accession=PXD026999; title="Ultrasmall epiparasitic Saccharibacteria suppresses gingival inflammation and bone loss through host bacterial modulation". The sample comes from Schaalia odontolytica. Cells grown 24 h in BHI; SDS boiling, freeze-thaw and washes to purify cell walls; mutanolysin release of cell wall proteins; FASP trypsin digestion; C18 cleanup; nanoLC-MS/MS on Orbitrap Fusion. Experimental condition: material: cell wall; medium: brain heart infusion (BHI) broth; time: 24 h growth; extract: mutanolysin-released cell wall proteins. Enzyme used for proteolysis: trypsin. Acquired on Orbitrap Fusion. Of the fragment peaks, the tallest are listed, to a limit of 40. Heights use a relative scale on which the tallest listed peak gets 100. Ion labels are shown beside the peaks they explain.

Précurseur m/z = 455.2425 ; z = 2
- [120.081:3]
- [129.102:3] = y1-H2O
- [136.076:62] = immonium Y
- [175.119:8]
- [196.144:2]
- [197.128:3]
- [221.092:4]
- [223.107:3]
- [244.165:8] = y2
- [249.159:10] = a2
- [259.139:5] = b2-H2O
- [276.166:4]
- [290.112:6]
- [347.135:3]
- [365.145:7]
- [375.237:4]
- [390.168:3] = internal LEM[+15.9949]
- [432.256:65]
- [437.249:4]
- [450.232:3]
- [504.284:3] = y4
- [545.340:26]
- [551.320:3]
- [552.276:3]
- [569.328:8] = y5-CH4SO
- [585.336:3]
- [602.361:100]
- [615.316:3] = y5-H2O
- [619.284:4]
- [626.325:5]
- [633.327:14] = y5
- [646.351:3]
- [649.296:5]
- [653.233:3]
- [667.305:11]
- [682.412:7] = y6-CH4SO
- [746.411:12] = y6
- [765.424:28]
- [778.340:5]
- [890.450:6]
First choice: YLEM[+15.9949]LPK
Estimated confidence: 99%
Next best: -
Mods: oxidation on M4
Calculated monoisotopic mass: 908.4677 Da
Bonds covered: 4 of 6